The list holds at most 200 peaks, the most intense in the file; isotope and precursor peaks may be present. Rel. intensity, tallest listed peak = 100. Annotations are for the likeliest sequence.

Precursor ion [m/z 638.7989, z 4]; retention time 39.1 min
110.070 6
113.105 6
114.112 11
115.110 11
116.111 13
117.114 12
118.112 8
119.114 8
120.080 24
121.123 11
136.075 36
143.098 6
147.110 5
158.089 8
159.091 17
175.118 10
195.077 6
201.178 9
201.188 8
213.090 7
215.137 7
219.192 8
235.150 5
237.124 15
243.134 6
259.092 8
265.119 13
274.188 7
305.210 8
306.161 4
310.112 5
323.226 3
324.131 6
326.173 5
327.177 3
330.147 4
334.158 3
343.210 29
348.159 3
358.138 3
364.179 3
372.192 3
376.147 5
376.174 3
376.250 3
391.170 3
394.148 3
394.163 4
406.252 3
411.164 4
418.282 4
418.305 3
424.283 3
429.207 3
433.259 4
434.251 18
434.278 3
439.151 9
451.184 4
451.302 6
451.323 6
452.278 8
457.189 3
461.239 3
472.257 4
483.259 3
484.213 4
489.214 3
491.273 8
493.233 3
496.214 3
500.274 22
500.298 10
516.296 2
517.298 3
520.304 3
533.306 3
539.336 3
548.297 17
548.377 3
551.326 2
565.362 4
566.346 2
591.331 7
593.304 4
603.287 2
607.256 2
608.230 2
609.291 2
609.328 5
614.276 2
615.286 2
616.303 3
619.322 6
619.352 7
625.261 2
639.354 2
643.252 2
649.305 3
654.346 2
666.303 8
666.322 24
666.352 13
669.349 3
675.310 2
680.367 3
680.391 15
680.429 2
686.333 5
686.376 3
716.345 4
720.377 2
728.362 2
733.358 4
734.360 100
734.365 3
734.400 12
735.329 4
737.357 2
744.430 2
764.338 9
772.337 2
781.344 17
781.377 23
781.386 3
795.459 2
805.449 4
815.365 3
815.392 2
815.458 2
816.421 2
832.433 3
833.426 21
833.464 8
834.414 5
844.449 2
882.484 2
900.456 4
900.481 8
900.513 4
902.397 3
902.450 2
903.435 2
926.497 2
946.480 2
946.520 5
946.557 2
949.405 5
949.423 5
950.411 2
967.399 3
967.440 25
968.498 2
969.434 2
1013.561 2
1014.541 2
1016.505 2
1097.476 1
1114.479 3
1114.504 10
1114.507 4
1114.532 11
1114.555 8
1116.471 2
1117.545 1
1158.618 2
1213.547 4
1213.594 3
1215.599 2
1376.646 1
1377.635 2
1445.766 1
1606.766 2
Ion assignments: [(175.118, "y1"), (343.210, "y3"), (472.257, "y4"), (609.328, "y5"), (666.322, "y6"), (781.344, "y7"), (391.170, "y7 2+"), (967.440, "y8"), (484.213, "y8 2+"), (1114.507, "y9"), (1213.594, "y10"), (1376.646, "y11"), (493.233, "y12 3+"), (1606.766, "y13"), (434.251, "b1"), (491.273, "b2"), (548.297, "b3"), (619.322, "b4"), (734.360, "b5"), (833.426, "b6"), (946.520, "b7"), (158.089, "y1-NH3"), (326.173, "y3-NH3"), (649.305, "y6-NH3"), (764.338, "y7-NH3"), (949.423, "y8-H2O"), (1097.476, "y9-NH3"), (716.345, "b5-H2O"), (815.392, "b6-H2O"), (1158.618, "b9-H2O"), (406.252, "a1"), (520.304, "a3"), (591.331, "a4"), (215.137, "internal IE-CO"), (237.124, "internal TY-CO"), (243.134, "internal IE"), (265.119, "internal TY"), (306.161, "internal FW-CO"), (310.112, "internal N[Deamidated]GH"), (324.131, "internal GHE"), (334.158, "internal FW"), (376.147, "internal ETY-H2O"), (394.163, "internal ETY"), (439.151, "internal N[Deamidated]GHE"), (110.070, "immonium H"), (136.075, "immonium Y"), (159.091, "immonium W"), (305.210, "intact tag"), (113.105, "reporter"), (114.112, "reporter"), (115.110, "reporter"), (116.111, "reporter"), (117.114, "reporter"), (118.112, "reporter"), (119.114, "reporter"), (121.123, "reporter"), (950.411, "y8-H2O iso1")]
Call: [iTRAQ8plex]-EGGADVIETYVFWN[Deamidated]GHEPAR
ID confidence: near certain, 99%
Mods: an iTRAQ 8-plex tag on the N-terminus and deamidation on N14; Elemental formula: C108[13C]7H166N29[15N]O36; Calculated monoisotopic mass: 2551.2286 Da; Mass error: -24.3 ppm; Share of listed intensity explained: 53%; Cleavages seen: 18 of 19; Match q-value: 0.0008; Source protein: Beta-galactosidase (Ahy_B03g068786, A0A445AAT1); Residues: 175-194; Precursor neutral mass: 2551.166 Da; Stretches of unproven order: P18-A19

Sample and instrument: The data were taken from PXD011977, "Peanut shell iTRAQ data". Material from Arachis hypogaea was analysed. Sample details: run type: fraction series; material: shell; extract: high-pH reversed-phase peptide fraction; itraq channels: mixed treatment conditions. Proteolysis: trypsin. Instrument of acquisition: TripleTOF 5600.